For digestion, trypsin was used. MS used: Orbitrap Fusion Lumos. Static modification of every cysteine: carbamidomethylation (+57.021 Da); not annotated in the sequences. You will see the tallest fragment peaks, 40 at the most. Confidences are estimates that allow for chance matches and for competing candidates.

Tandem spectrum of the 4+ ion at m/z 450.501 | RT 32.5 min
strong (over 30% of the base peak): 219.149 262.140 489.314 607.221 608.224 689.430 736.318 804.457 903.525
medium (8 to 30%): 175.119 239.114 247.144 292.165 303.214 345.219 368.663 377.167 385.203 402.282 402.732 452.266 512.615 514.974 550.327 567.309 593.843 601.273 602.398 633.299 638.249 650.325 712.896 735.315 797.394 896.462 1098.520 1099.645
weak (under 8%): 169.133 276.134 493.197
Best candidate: unidentified